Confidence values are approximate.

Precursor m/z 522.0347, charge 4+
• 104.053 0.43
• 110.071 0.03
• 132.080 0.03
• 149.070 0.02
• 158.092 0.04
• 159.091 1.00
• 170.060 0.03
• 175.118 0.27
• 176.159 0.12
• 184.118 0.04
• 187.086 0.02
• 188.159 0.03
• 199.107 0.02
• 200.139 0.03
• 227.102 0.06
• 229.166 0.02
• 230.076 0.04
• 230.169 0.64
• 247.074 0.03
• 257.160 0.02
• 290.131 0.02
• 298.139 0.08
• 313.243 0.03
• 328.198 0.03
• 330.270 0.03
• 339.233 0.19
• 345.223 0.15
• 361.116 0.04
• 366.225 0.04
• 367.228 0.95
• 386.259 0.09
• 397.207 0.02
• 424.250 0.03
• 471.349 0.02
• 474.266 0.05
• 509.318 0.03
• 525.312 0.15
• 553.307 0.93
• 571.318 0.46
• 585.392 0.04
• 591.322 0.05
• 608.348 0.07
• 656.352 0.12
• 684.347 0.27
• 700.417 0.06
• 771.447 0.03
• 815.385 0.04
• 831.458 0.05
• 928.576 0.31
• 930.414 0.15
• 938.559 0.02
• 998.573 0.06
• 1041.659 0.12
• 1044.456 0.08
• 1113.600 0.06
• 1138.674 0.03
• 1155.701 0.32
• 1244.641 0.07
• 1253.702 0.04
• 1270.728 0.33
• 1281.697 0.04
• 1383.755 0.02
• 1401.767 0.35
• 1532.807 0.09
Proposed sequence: [TMT6plex]-HWMMDNIK[TMT6plex]PEAVR (confident)
Mods: a TMT 6/10/11-plex tag on the N-terminus and a TMT 6/10/11-plex tag on K8
Elemental formula: C87[13C]8H151N23[15N]2O23S2
Monoisotopic mass: 2084.1065 Da
Error: +1.5 ppm
Share of listed intensity explained: 89%
Bonds covered: 11 of 12
Taxon: Nematostella vectensis
Neutral mass: 2084.110 Da
Stretches of unproven order: A11-V12
Explained peaks: 159.091: immonium W; 367.228: b_1+; 553.307: b_2+; 230.169: cleaved tag; 571.318: y_5+; 104.053: immonium M; 1401.767: y_10+; 1270.728: y_9+; 1155.701: y_8+; 928.576: y_6+; 684.347: b_3+; 175.118: y_1+; 339.233: a_1+; 345.223: y_3+; 525.312: a_2+; 930.414: b_5+; 656.352: a_3+; 1041.659: y_7+; 1532.807: y_11+; 298.139: internal PEA; 1044.456: b_6+; 700.417: internal DNIK[TMT6plex]; 227.102: internal PE; 474.266: y_4+; 1253.702: y_9-NH3+; 230.076: internal DN; 361.116: internal MDN; 184.118: b_1++; 815.385: b_4+; 585.392: internal NIK[TMT6plex]; 158.092: y_1-NH3+; 110.071: immonium H; 1138.674: y_8-NH3+; 247.074: internal MD; 424.250: y_9+++; 328.198: y_3-NH3+; 397.207: internal PEAV; 199.107: internal PE-CO; 257.160: y_2-NH3+; 471.349: internal IK[TMT6plex]; 1383.755: y_10-H2O+

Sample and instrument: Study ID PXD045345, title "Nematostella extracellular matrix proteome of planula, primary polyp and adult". The specimen is from Nematostella vectensis. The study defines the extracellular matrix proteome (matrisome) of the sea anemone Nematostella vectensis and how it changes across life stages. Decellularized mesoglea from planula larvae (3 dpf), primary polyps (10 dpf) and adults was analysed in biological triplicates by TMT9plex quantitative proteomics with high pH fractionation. Recorded for this sample: material: decellularized mesoglea (extracellular matrix). Protease used: trypsin. Data were collected on Q Exactive.